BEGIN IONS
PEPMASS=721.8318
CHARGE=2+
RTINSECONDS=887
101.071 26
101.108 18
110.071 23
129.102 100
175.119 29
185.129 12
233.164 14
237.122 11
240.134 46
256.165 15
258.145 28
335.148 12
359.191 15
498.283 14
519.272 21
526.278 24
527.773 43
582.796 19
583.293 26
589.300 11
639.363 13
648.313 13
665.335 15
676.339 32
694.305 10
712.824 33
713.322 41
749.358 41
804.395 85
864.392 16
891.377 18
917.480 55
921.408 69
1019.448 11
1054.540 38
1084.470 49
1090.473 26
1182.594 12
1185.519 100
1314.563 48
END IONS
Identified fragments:
175.119	y_1 +R
335.148	y_2 +C[+57.0215]
519.272	y_4 +AI
648.313	y_5 +E
749.358	y_6 +T
864.392	y_7 +D
921.408	y_8 +G
1084.470	y_9 +Y
1185.519	y_10 +T
1314.563	y_11 +E
258.145	b_2 +KE
359.191	b_3 +T
694.305	b_6 +YGD
240.134	b_2-H2O
101.108	a_1
712.824	parent-H2O^2
713.322	parent-NH3^2
185.129	internal-AI
Top candidate: KETYGDTEAIC[+57.0215]R (prob. 0.99)
Formula: C59H95N17O23S
Calculated monoisotopic mass: 1441.6507 Da
Precursor mass error: -1.2 ppm
Explained intensity: 49%
Protein match: Plasma membrane calcium-transporting ATPase 2 (ATP2B2, Q01814)
Species: Homo sapiens
Observed mass: 1441.649 Da
Residues whose order the peaks leave open: A9-I10

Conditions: The biological source of the sample is Homo sapiens. Experimental condition: run type: fraction series; strain: Hep3B; material: cells; health: hepatocellular carcinoma; method: Q Exactive, data-dependent LC-MS/MS; fraction: fraction 16. Ions fragmented via HCD.